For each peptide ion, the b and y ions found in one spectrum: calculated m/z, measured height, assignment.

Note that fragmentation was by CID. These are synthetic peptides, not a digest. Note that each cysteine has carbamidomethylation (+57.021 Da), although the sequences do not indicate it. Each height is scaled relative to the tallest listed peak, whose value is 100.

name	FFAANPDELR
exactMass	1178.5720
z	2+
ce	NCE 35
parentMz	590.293
n | Mass | Abundance | label
:-: | :-: | :-: | :-:
1 | 175.12 | 2 | y1
2 | 288.20 | 9 | y2
3 | 295.14 | 30 | b2
4 | 315.17 | 1 | y5++
5 | 366.18 | 26 | b3
6 | 372.19 | 3 | y6++
7 | 407.71 | 1 | y7++
8 | 417.25 | 6 | y3
9 | 437.22 | 14 | b4
10 | 443.22 | 6 | y8++
11 | 516.76 | 11 | y9++
12 | 532.27 | 7 | y4
13 | 551.26 | 25 | b5
14 | 629.33 | 97 | y5
15 | 648.31 | 3 | b6
16 | 743.37 | 59 | y6
17 | 763.34 | 3 | b7
18 | 814.41 | 38 | y7
19 | 885.44 | 100 | y8
20 | 892.38 | 5 | b8
21 | 1005.47 | 4 | b9
22 | 1032.51 | 2 | y9
//

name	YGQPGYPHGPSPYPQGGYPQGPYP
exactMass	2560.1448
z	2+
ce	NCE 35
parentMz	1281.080
n | Mass | Abundance | label
:-: | :-: | :-: | :-:
1 | 503.22 | 2 | b5
2 | 561.27 | 6 | y5
3 | 658.32 | 2 | y6
4 | 666.29 | 3 | b6
5 | 763.34 | 2 | b7
6 | 878.40 | 4 | y8
7 | 899.91 | 18 | y17++
8 | 900.40 | 10 | b8
9 | 935.43 | 9 | y9
10 | 948.44 | 5 | y18++
11 | 957.42 | 2 | b9
12 | 1000.95 | 8 | b19++
13 | 1029.97 | 8 | y19++
14 | 1054.47 | 3 | b10
15 | 1063.48 | 12 | y10
16 | 1064.98 | 8 | b20++
17 | 1107.01 | 50 | y21++
18 | 1141.51 | 11 | b11
19 | 1160.54 | 100 | y11
20 | 1171.04 | 17 | y22++
21 | 1199.55 | 7 | y23++
22 | 1238.56 | 6 | b12
23 | 1323.60 | 3 | y12
24 | 1401.62 | 54 | b13
25 | 1420.65 | 6 | y13
26 | 1498.68 | 11 | b14
27 | 1604.74 | 1 | y15
28 | 1626.73 | 10 | b15
29 | 1661.76 | 3 | y16
30 | 1683.76 | 9 | b16
31 | 1895.87 | 7 | y18
32 | 1903.84 | 2 | b18
//

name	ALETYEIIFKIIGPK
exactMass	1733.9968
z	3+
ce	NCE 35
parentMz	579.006
n | Mass | Abundance | label
:-: | :-: | :-: | :-:
1 | 185.13 | 6 | b2
2 | 314.17 | 2 | b3
3 | 415.22 | 1 | b4
4 | 458.30 | 2 | y8++
5 | 514.85 | 2 | y9++
6 | 660.90 | 4 | y11++
7 | 661.37 | 5 | b11++
8 | 711.42 | 22 | y12++
9 | 775.95 | 100 | y13++
10 | 832.49 | 2 | y14++
//

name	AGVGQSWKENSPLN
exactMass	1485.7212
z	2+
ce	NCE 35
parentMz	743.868
n | Mass | Abundance | label
:-: | :-: | :-: | :-:
1 | 228.13 | 1 | b3
2 | 285.16 | 4 | b4
3 | 343.20 | 56 | y3
4 | 413.21 | 22 | b5
5 | 430.23 | 16 | y4
6 | 500.25 | 6 | b6
7 | 529.26 | 2 | b10++
8 | 537.76 | 2 | y9++
9 | 544.27 | 3 | y5
10 | 572.77 | 5 | b11++
11 | 601.79 | 6 | y10++
12 | 621.30 | 12 | b12++
13 | 630.30 | 14 | y11++
14 | 673.32 | 10 | y6
15 | 677.84 | 47 | b13++
16 | 679.84 | 12 | y12++
17 | 686.33 | 22 | b7
18 | 708.35 | 5 | y13++
19 | 801.41 | 21 | y7
20 | 814.42 | 11 | b8
21 | 943.46 | 13 | b9
22 | 987.49 | 22 | y8
23 | 1057.51 | 41 | b10
24 | 1074.52 | 31 | y9
25 | 1144.54 | 100 | b11
26 | 1202.58 | 3 | y10
27 | 1241.59 | 1 | b12
28 | 1259.60 | 4 | y11
29 | 1354.68 | 1 | b13
//

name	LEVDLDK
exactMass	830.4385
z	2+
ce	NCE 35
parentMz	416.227
n | Mass | Abundance | label
:-: | :-: | :-: | :-:
1 | 243.13 | 39 | b2
2 | 342.20 | 3 | b3
3 | 375.22 | 4 | y3
4 | 457.23 | 2 | b4
5 | 490.25 | 10 | y4
6 | 589.32 | 100 | y5
7 | 685.34 | 1 | b6
8 | 718.36 | 12 | y6
//

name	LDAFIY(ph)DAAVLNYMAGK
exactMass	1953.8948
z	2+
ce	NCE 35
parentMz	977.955
n | Mass | Abundance | label
:-: | :-: | :-: | :-:
1 | 300.16 | 2 | b3
2 | 406.21 | 8 | y4
3 | 447.22 | 6 | b4
4 | 448.24 | 2 | y8++
5 | 519.28 | 1 | y10++
6 | 560.31 | 8 | b5
7 | 569.28 | 11 | y5
8 | 576.79 | 2 | y11++
9 | 683.32 | 51 | y6
10 | 754.85 | 4 | y13++
11 | 796.40 | 100 | y7
12 | 803.34 | 11 | b6
13 | 828.38 | 18 | y14++
14 | 863.90 | 4 | y15++
15 | 895.47 | 57 | y8
16 | 918.36 | 10 | b7
17 | 921.41 | 5 | y16++
18 | 966.51 | 31 | y9
19 | 989.40 | 3 | b8
20 | 1037.54 | 13 | y10
21 | 1060.44 | 30 | b9
22 | 1152.57 | 19 | y11
23 | 1159.51 | 55 | b10
24 | 1272.59 | 21 | b11
25 | 1386.63 | 7 | b12
26 | 1395.60 | 40 | y12
27 | 1508.69 | 20 | y13
28 | 1549.70 | 7 | b13
29 | 1655.75 | 3 | y14
30 | 1680.74 | 5 | b14
31 | 1751.78 | 4 | b15
32 | 1808.80 | 3 | b16
//

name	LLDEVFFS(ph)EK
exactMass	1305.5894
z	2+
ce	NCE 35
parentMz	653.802
n | Mass | Abundance | label
:-: | :-: | :-: | :-:
1 | 227.18 | 37 | b2
2 | 276.16 | 9 | y2
3 | 342.20 | 34 | b3
4 | 369.15 | 18 | y5++
5 | 418.68 | 9 | y6++
6 | 443.15 | 62 | y3
7 | 471.24 | 28 | b4
8 | 483.20 | 15 | y7++
9 | 540.72 | 100 | y8++
10 | 570.31 | 42 | b5
11 | 590.22 | 92 | y4
12 | 597.26 | 57 | y9++
13 | 717.38 | 28 | b6
14 | 737.29 | 79 | y5
15 | 836.36 | 32 | y6
16 | 864.45 | 27 | b7
17 | 965.40 | 14 | y7
18 | 1031.45 | 4 | b8
19 | 1080.43 | 98 | y8
20 | 1160.49 | 8 | b9
21 | 1193.51 | 7 | y9
//